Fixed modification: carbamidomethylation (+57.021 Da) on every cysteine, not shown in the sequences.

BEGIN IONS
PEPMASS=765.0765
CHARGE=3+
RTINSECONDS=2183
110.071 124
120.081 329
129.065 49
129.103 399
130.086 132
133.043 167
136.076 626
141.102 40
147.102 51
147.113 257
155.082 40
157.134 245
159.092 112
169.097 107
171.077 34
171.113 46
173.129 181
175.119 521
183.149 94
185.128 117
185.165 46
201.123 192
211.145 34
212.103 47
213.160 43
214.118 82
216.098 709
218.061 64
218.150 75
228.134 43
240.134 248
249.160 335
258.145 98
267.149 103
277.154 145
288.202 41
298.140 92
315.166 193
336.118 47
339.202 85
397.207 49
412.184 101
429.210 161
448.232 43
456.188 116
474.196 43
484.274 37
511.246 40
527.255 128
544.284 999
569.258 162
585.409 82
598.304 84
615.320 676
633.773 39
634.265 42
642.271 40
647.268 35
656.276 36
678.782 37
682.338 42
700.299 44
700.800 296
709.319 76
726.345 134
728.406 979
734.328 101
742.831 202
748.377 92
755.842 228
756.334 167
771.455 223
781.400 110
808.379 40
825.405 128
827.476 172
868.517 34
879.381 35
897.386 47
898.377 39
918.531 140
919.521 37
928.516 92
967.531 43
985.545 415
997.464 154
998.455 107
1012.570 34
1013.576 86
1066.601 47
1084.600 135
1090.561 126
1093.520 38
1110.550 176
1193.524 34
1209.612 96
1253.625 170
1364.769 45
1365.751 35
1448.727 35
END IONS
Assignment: TNVNPAEVGDIVVGTVLAPGSQR (secure, 99%)
Mods: none | Elemental formula: C98H165N29O34 | Error: +0.1 ppm | Bonds covered: 15 of 22 | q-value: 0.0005 | Residues the ladder does not order: T1-N2, P5-E7, G9-D10, P19-Q22
Fragment ions:
  141.102 int PA-CO
  155.082 int PG
  157.134 int LA-CO
  169.097 int PA
  173.129 int TV-CO
  175.119 y1
  185.128 int LA
  185.165 int IV-CO
  201.123 int TV
  212.103 int NP
  213.160 int IV
  214.118 int NV
  216.098 b2
  240.134 int VGT-H2O
  258.145 int VGT
  298.140 b3-NH3
  315.166 b3
  339.202 int LAPG
  397.207 int PAEV
  412.184 b4-NH3
  429.210 b4
  484.274 y10-H2O^2
  527.255 y5-NH3
  544.284 y5
  569.258 int PAEVGD
  615.320 y6
  709.319 b7-NH3
  726.345 b7
  728.406 y7
  808.379 b8-NH3
  825.405 b8
  827.476 y8
  928.516 y9
  967.531 y10-H2O
  985.545 y10
  997.464 b10
  1066.601 y11-H2O
  1084.600 y11
  1093.520 b11-NH3
  1110.550 b11
  1209.612 b12
  1448.727 b15-H2O

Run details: Cleaved with trypsin. These spectra were measured on Q Exactive.